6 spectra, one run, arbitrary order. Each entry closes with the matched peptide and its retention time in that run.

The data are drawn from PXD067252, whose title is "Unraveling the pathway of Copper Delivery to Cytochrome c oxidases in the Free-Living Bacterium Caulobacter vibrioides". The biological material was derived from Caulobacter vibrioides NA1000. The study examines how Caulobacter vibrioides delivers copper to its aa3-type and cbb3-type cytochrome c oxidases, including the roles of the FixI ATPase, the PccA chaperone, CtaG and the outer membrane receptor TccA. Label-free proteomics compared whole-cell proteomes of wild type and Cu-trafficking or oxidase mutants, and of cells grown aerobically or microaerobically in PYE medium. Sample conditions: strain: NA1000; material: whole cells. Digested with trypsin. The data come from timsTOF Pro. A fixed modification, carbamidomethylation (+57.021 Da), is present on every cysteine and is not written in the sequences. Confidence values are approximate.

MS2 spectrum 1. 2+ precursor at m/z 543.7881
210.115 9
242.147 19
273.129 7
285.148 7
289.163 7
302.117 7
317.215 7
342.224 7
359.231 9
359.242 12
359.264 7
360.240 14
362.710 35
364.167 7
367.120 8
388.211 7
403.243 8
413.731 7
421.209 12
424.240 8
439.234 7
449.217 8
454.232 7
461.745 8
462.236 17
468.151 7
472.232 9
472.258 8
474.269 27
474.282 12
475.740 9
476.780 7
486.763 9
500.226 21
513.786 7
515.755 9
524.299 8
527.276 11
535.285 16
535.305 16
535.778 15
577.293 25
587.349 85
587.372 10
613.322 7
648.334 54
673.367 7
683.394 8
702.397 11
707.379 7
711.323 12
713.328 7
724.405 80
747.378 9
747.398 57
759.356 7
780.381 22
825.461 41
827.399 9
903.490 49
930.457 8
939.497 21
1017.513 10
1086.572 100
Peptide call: FNTHLDIAR - very strong, 99%
Explained peaks: 359.242 -> y3, 362.710 -> y6^2, 421.209 -> b7^2, 461.745 -> y8-NH3^2, 472.232 -> a4, 474.269 -> y4, 500.226 -> b4, 535.285 -> precursor-NH3^2, 587.349 -> y5, 613.322 -> b5, 707.379 -> y6-NH3, 711.323 -> b6-NH3, 724.405 -> y6, 825.461 -> y7, 939.497 -> y8, 1086.572 -> precursor
Elution time: 27.2 minutes

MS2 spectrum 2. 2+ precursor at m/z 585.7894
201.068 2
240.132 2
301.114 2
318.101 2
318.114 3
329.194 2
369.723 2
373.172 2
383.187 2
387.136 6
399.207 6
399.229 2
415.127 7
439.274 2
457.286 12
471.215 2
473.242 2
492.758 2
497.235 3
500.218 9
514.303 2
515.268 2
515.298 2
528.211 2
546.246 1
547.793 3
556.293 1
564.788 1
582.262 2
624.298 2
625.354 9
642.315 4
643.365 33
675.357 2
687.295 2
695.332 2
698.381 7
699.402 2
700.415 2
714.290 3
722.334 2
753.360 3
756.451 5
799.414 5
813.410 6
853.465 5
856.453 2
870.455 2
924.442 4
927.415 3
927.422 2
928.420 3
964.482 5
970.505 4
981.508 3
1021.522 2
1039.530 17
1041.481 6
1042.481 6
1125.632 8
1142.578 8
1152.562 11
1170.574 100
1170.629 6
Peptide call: MGEN[Ammonia-loss]LWGRPK - strong, 90%
Explained peaks: 318.114 -> b3, 415.127 -> b4, 439.274 -> y4-H2O, 457.286 -> y4, 500.218 -> a5, 528.211 -> b5, 643.365 -> y5, 714.290 -> b6, 756.451 -> y6, 853.465 -> y7, 927.415 -> b8, 1021.522 -> y9-H2O, 1039.530 -> y9, 1170.574 -> precursor
Elution time: 26.1 minutes

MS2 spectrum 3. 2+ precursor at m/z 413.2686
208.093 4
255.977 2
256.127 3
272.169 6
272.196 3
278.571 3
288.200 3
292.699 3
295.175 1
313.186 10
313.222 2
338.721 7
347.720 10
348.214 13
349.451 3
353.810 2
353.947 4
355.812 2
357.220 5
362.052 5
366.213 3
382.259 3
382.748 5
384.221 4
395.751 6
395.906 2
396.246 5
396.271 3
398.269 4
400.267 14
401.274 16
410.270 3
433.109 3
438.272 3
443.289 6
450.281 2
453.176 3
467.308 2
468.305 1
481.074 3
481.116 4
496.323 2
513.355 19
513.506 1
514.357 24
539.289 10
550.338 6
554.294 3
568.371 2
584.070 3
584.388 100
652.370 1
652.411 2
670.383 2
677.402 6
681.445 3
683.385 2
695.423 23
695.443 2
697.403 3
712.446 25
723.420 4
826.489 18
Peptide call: LQALKPR - very strong, 98%
Explained peaks: 272.169 -> y2, 292.699 -> y5^2, 295.175 -> b3-H2O, 313.186 -> b3, 313.222 -> ALK internal, 348.214 -> y6-NH3^2, 382.259 -> y3-H2O, 400.267 -> y3, 496.323 -> y4-NH3, 513.355 -> y4, 584.388 -> y5, 695.423 -> y6-NH3, 712.446 -> y6
Elution time: 16.4 minutes

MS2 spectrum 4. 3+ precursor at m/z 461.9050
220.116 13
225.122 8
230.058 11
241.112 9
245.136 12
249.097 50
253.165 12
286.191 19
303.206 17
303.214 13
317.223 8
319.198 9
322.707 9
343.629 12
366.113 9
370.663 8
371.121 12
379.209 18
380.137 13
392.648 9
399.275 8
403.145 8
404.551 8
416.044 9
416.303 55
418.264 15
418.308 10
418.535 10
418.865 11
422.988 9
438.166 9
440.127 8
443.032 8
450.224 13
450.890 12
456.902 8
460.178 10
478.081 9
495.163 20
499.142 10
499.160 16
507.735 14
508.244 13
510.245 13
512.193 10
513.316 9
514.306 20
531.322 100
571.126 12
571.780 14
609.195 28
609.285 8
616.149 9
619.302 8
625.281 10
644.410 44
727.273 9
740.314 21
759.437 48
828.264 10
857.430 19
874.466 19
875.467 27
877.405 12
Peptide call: LQHMDDLDLRK - very strong, 99%
Explained peaks: 225.122 -> b2-NH3, 286.191 -> y2-NH3, 303.214 -> y2, 322.707 -> y5^2, 379.209 -> b3, 399.275 -> y3-NH3, 416.303 -> y3, 499.160 -> HMDD internal, 510.245 -> b4, 512.193 -> QHMD internal, 513.316 -> y4-H2O, 514.306 -> y4-NH3, 531.322 -> y4, 571.780 -> y9^2, 619.302 -> b10^2, 625.281 -> b5, 644.410 -> y5, 740.314 -> b6, 759.437 -> y6, 857.430 -> y7-NH3, 874.466 -> y7
Elution time: 24.3 minutes

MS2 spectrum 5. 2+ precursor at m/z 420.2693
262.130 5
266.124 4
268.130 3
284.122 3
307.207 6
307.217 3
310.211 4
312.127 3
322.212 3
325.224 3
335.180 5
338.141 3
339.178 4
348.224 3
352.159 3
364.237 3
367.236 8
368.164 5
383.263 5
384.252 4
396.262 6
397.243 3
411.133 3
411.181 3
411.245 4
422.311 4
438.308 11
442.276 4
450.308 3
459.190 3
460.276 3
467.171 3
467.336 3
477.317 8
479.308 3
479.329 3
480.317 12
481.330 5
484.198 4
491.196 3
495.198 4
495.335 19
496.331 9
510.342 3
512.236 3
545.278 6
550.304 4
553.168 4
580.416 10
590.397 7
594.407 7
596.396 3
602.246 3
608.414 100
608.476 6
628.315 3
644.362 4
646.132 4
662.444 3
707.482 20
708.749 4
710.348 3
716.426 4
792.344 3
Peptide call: KPVIGIVGG - strong, 90%
Explained peaks: 307.217 -> b3-H2O, 310.211 -> PVI internal, 325.224 -> b3, 367.236 -> PVIG internal, 383.263 -> VIGI internal, 438.308 -> b4, 467.336 -> a5, 477.317 -> b5-H2O, 480.317 -> PVIGI internal, 495.335 -> b5, 580.416 -> a6, 608.414 -> b6, 707.482 -> b7
Elution time: 31.0 minutes

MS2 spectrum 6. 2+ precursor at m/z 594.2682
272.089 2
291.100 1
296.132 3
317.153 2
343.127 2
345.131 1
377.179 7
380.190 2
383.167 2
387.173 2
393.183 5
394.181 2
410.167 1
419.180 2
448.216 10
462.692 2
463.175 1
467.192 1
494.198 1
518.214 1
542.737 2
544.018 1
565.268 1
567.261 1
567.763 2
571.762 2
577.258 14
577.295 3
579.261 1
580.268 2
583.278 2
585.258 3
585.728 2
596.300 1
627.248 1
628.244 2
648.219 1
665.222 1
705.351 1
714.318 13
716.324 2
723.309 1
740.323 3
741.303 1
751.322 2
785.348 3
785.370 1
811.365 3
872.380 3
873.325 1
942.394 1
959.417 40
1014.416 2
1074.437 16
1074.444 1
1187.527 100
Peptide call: IDSSAHEASDR - very strong, 99%
Explained peaks: 377.179 -> y3, 383.167 -> SSAH internal, 393.183 -> y7^2, 448.216 -> y4, 577.258 -> y5, 585.258 -> precursor-H2O^2, 714.318 -> y6, 740.323 -> b7, 785.348 -> y7, 811.365 -> b8, 872.380 -> y8, 942.394 -> y9-NH3, 959.417 -> y9, 1074.444 -> y10, 1187.527 -> precursor
Elution time: 10.9 minutes